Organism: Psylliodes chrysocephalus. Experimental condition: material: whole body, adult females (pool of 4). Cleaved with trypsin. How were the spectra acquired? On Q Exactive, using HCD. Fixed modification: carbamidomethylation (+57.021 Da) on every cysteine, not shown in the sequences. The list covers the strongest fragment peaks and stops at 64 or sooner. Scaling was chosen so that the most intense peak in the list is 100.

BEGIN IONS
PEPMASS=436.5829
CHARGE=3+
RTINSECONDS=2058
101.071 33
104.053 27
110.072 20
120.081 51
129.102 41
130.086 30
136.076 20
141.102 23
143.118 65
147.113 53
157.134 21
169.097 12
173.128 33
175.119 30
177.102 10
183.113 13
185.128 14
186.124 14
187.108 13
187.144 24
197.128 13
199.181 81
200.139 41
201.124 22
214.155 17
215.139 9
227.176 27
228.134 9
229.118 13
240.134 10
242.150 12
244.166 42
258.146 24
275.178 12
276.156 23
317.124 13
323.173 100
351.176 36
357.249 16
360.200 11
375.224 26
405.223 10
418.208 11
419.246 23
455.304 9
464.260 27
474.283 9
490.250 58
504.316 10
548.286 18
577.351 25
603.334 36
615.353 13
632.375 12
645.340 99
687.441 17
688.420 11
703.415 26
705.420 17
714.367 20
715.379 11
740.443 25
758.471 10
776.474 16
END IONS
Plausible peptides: {"NVHILQLDVEK": "very strong, 99%"}
Calculated monoisotopic mass: 1306.7245 Da; Mass error: +1.8 ppm; Matched intensity: 29%; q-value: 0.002; Protein: C-factor (PSYICH_LOCUS8435, A0A9P0CYM2); Residues: 53-63; Species: Psylliodes chrysocephalus; Order taken from the database: N1-H3
Assignments: y4 = 490.250, y1 = 147.113, y1-18 = 129.102, y5 = 603.334, b3 = 351.176, Q immonium = 101.071, y1-17 = 130.086, b4 = 464.260, y3 = 375.224, b5 = 577.351, y2-18 = 258.146, y2 = 276.156, H immonium = 110.072, y6-17 = 714.367, a2 = 186.124